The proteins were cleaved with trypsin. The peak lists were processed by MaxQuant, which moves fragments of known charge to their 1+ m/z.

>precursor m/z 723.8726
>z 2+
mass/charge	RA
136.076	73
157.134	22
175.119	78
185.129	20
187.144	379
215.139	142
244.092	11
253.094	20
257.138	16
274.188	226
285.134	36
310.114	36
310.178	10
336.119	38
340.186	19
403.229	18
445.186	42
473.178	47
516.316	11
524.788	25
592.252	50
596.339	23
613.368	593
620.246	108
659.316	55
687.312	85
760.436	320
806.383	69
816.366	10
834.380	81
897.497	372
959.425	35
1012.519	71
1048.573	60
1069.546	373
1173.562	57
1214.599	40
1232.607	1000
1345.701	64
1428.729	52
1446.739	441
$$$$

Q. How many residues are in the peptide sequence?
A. A total of 12 residues.

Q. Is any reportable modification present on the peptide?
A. None to report.

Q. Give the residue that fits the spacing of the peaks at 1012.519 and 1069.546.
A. The gap equals 57.027 and corresponds to glycine (G), which has a residue mass of 57.021.

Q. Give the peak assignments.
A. 136.076 imm Y; 175.119 y1; 187.144 a2; 215.139 b2; 253.094 int(DH); 257.138 int(HF-CO); 274.188 y2; 285.134 int(HF); 310.114 int(GDH); 336.119 int(YGD); 340.186 int(PIE); 403.229 y3; 473.178 int(YGDH); 516.316 y4; 596.339 y5-NH3; 613.368 y5; 659.316 a6; 687.312 b6; 760.436 y6; 806.383 a7; 816.366 b7-H2O; 834.380 b7; 897.497 y7; 1012.519 y8; 1069.546 y9; 1173.562 b10; 1214.599 y10-H2O; 1232.607 y10; 1345.701 y11; 1446.739 parent

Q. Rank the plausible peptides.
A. TIYGDHFPIEVR
Confidence in the match: almost certain

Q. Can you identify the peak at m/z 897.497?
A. For m/z 897.497, the assignment is y7: the last 7 residues (HFPIEVR), charge 1+.

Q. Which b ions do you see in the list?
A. b2, b6, b7 and b10.

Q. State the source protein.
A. Signal transducer and activator of transcription (LOC126910632, A0A9R0E0D9, Spodoptera frugiperda), residues 20 to 31; it is shared, with other genes numbering 3.